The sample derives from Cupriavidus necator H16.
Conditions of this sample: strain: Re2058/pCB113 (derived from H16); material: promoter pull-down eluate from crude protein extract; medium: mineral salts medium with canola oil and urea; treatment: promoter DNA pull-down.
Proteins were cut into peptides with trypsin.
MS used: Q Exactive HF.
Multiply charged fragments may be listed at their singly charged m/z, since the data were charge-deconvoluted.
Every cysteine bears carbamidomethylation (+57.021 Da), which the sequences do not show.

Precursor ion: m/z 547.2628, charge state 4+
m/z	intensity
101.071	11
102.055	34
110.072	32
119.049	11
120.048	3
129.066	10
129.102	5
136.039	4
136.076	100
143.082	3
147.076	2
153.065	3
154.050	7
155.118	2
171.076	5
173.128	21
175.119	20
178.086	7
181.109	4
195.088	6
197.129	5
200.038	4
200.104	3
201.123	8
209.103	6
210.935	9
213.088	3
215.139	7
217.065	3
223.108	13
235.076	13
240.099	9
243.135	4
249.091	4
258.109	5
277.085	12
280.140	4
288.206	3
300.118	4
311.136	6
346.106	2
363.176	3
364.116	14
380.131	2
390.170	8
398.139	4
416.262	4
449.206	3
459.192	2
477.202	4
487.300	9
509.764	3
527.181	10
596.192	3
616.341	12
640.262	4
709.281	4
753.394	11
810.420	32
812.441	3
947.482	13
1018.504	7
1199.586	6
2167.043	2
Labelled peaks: 175.119 y1; 288.206 y2; 416.262 y3; 487.300 y4; 616.341 y5; 753.394 y6; 810.420 y7; 947.482 y8; 1018.504 y9; 509.764 y9^2; 398.139 b3; 527.181 b4; 640.262 b5; 380.131 b3-18; 709.281 b6-18; 223.108 a2; 143.082 int. AA; 173.128 int. IS-28; 181.109 int. AH-28; 195.088 int. HG; 200.104 int. QA; 201.123 int. IS; 209.103 int. AH; 215.139 int. EI-28; 217.065 int. SM[+15.9949]-18; 235.076 int. SM[+15.9949]; 240.099 int. EQ-18; 243.135 int. EI; 249.091 int. M[+15.9949]E-28; 258.109 int. EQ; 277.085 int. M[+15.9949]E; 280.140 int. AAH; 346.106 int. SM[+15.9949]E-18; 364.116 int. SM[+15.9949]E; 390.170 int. M[+15.9949]EI; 477.202 int. SM[+15.9949]EI; 101.071 immonium Q; 102.055 immonium E; 110.072 immonium H; 136.076 immonium Y
Peptide call: YSM[+15.9949]EISLEQAAHGHEAQIR
Est. probability: 0.99
Other possibilities: none found
Elemental formula: C92H144N28O32S
Theoretical neutral mass: 2185.0222 Da
Error: -0.1 ppm
Backbone bonds with an ion: 12 of 18
Observed mass: 2185.022 Da
Residues the ladder does not order: Y1-M3, S6-A10